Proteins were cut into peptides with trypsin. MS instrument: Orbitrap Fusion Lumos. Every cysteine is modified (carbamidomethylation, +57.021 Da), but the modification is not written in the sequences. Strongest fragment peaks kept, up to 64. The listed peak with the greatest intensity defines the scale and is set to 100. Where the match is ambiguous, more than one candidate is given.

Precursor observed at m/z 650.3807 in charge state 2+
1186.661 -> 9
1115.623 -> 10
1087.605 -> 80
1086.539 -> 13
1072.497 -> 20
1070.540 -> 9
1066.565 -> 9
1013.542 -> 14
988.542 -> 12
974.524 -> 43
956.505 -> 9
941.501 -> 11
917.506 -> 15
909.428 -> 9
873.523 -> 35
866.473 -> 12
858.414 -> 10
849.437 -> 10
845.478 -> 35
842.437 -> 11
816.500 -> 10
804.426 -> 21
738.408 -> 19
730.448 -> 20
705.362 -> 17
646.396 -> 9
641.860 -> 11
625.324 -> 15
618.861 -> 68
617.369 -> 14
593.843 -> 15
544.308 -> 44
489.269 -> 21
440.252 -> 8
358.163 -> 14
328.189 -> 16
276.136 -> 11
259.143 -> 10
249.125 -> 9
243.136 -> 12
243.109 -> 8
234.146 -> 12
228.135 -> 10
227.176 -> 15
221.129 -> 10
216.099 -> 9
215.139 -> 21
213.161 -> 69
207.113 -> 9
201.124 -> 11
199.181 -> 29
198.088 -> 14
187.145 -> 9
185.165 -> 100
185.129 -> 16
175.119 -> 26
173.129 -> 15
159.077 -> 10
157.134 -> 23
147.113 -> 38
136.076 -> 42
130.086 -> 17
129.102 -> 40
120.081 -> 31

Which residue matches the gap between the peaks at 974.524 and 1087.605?
The interval measures 113.081 and matches leucine or isoleucine (L/I), residue mass 113.084.

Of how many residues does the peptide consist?
Residue count: 11.

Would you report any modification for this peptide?
No reportable modification.

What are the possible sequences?
LVLEDLKDQVK (prob. 0.99)

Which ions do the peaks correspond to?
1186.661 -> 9 [y10]
1115.623 -> 10 [?]
1087.605 -> 80 [y9]
1086.539 -> 13 [?]
1072.497 -> 20 [?]
1070.540 -> 9 [?]
1066.565 -> 9 [?]
1013.542 -> 14 [?]
988.542 -> 12 [?]
974.524 -> 43 [y8]
956.505 -> 9 [y8-H2O]
941.501 -> 11 [?]
917.506 -> 15 [?]
909.428 -> 9 [?]
873.523 -> 35 [?]
866.473 -> 12 [?]
858.414 -> 10 [?]
849.437 -> 10 [?]
845.478 -> 35 [y7]
842.437 -> 11 [?]
816.500 -> 10 [?]
804.426 -> 21 [?]
738.408 -> 19 [?]
730.448 -> 20 [y6]
705.362 -> 17 [?]
646.396 -> 9 [?]
641.860 -> 11 [precursor-NH3^2]
625.324 -> 15 [?]
618.861 -> 68 [?]
617.369 -> 14 [y5]
593.843 -> 15 [y10^2]
544.308 -> 44 [y9^2]
489.269 -> 21 [y4]
440.252 -> 8 [?]
358.163 -> 14 [LED internal]
328.189 -> 16 [?]
276.136 -> 11 [?]
259.143 -> 10 [?]
249.125 -> 9 [?]
243.136 -> 12 [?]
243.109 -> 8 [?]
234.146 -> 12 [?]
228.135 -> 10 [?]
227.176 -> 15 [?]
221.129 -> 10 [?]
216.099 -> 9 [?]
215.139 -> 21 [?]
213.161 -> 69 [b2]
207.113 -> 9 [?]
201.124 -> 11 [?]
199.181 -> 29 [?]
198.088 -> 14 [?]
187.145 -> 9 [?]
185.165 -> 100 [a2]
185.129 -> 16 [?]
175.119 -> 26 [?]
173.129 -> 15 [?]
159.077 -> 10 [?]
157.134 -> 23 [?]
147.113 -> 38 [y1]
136.076 -> 42 [?]
130.086 -> 17 [y1-NH3]
129.102 -> 40 [y1-H2O]
120.081 -> 31 [?]